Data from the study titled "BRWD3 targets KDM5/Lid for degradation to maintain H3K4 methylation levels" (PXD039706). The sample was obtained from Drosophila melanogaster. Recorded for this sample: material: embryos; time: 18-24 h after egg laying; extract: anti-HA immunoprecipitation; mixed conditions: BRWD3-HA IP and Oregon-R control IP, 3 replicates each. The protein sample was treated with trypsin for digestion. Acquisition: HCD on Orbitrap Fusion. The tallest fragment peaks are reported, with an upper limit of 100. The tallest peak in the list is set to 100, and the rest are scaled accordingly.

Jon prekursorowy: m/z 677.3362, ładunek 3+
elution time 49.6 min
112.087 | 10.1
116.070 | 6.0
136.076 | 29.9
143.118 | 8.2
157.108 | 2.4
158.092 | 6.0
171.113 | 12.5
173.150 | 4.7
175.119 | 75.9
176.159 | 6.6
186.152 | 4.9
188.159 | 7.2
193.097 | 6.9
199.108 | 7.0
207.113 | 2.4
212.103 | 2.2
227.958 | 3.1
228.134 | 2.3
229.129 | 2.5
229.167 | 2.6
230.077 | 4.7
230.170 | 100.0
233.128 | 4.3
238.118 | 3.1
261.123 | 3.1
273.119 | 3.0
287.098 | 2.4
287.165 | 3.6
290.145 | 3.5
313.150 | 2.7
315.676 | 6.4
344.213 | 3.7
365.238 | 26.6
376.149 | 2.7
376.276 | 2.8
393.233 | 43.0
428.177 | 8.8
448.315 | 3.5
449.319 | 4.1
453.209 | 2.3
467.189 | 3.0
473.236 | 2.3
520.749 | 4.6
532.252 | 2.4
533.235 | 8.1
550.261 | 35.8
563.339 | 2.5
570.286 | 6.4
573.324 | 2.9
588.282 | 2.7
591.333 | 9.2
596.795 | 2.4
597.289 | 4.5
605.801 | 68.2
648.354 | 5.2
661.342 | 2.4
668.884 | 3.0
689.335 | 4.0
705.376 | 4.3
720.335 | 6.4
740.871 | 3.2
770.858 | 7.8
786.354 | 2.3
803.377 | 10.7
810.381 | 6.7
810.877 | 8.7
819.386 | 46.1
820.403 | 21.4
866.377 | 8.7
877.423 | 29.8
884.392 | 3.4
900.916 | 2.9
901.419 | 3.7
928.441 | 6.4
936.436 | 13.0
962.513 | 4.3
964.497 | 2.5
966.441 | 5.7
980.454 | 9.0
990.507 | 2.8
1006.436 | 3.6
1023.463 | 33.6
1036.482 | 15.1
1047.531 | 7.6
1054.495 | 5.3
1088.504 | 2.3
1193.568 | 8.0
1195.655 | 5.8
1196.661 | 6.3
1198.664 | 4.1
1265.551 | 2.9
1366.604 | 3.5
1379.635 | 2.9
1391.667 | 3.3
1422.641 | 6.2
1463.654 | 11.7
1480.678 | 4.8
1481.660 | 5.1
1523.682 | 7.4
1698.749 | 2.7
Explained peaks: y1 = 175.119 | y2 = 290.145 | y3 = 453.209 | y4 = 550.261 | y8²⁺ = 520.749 | y10²⁺ = 605.801 | y13²⁺ = 720.335 | y14²⁺ = 770.858 | y15²⁺ = 819.386 | b1 = 393.233 | b3 = 591.333 | b4 = 648.354 | b5 = 705.376 | b6 = 820.403 | b7 = 877.423 | b8 = 990.507 | b9 = 1047.531 | b12²⁺ = 740.871 | b15²⁺ = 928.441 | y1-H2O = 157.108 | y1-NH3 = 158.092 | y2-NH3 = 273.119 | y4-H2O = 532.252 | y4-NH3 = 533.235 | y5-NH3 = 689.335 | y6-NH3 = 803.377 | y7-NH3 = 966.441 | y8-NH3 = 1023.463 | y10-NH3 = 1193.568 | y10-H2O²⁺ = 596.795 | y10-NH3²⁺ = 597.289 | y13-NH3 = 1422.641 | y14-NH3 = 1523.682 | y15-H2O²⁺ = 810.381 | y15-NH3²⁺ = 810.877 | b3-H2O = 573.324 | a1 = 365.238 | a3 = 563.339 | a8 = 962.513 | int(GI-CO) = 143.118 | int(GI) = 171.113 | int(PT) = 199.108 | int(GIG) = 228.134 | int(GGD) = 230.077 | int(PY-CO) = 233.128 | int(PY) = 261.123 | int(GGDG) = 287.098 | int(PTGG) = 313.150 | int(PYD) = 376.149 | int(PTGGD) = 428.177 | R-NH3 immonium = 112.087 | Y immonium = 136.076 | tag ion = 230.170
Suggested sequence: (tmt)-YPTGGDGIGYNRPYDR
Confidence: 0.99
Modified residues: a TMT 6/10/11-plex tag on the N-terminus | Error: +0.6 ppm | Explained intensity: 77% | Backbone bonds with an ion: 13 of 15 | Taxon: Drosophila melanogaster | Precursor neutral mass: 2028.987 Da